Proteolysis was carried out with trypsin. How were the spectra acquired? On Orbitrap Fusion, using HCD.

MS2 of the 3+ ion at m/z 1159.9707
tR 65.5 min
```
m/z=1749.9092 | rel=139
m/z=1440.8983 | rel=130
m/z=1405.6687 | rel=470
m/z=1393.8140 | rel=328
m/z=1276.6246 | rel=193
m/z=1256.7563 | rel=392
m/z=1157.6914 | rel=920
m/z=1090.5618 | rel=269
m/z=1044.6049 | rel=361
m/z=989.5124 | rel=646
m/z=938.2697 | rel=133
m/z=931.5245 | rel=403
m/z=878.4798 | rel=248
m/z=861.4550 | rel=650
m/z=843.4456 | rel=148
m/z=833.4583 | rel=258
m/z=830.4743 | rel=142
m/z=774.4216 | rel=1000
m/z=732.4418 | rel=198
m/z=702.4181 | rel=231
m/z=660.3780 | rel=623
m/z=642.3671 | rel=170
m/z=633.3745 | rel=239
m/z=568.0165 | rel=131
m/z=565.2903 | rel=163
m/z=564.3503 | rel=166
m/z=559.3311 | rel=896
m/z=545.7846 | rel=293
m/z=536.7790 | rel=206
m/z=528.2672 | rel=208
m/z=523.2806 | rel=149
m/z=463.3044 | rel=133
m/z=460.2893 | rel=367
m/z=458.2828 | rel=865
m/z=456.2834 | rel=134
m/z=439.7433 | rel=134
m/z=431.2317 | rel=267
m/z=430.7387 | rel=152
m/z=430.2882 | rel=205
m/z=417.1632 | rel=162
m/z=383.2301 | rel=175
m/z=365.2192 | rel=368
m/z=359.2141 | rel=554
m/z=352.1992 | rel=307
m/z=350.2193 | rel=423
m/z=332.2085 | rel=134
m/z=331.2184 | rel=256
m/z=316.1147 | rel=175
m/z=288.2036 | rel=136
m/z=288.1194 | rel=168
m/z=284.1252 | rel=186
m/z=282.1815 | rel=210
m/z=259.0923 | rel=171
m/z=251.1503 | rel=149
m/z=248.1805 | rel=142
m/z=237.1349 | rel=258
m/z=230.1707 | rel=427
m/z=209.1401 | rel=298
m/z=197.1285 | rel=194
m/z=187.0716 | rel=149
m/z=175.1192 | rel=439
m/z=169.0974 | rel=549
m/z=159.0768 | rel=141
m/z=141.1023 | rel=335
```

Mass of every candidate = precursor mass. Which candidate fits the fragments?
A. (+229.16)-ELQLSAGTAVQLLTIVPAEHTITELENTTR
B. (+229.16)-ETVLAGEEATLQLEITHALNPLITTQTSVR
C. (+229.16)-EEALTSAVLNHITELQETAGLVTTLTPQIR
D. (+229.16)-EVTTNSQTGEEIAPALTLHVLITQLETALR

D; (+229.16)-EVTTNSQTGEEIAPALTLHVLITQLETALR.

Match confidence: secure
Fragment ions:
y1 +R 175.1192
y2 +L 288.2036
y4 +TA 460.2893
y6 +LE 702.4181
y7 +Q 830.4743
y8 +T 931.5245
y9 +I 1044.6049
y10 +L 1157.6914
y11 +V 1256.7563
y12 +H 1393.8140
b1 +(+229.16)-E 359.2141
b2 +V 458.2828
b3 +T 559.3311
b4 +T 660.3780
b5 +N 774.4216
b6 +S 861.4550
b7 +Q 989.5124
b8 +T 1090.5618
b10 +GE 1276.6246
b11 +E 1405.6687
b4-18 642.3671
b6-18 843.4456
a1 331.2184
a2 430.2882
a6 833.4583
internal AP-28 141.1023
internal TG 159.0768
internal AP 169.0974
internal GE 187.0716
internal HV-28 209.1401
internal HV 237.1349
internal LH 251.1503
internal EE 259.0923
internal IAP 282.1815
internal TGE 288.1194
internal GEE 316.1147
internal LHV 350.2193
internal TLH 352.1992
internal PALT 383.2301
internal TGEE 417.1632
internal LITQ 456.2834
internal LHVL 463.3044
internal PALTLH 633.3745
whole tag 230.1707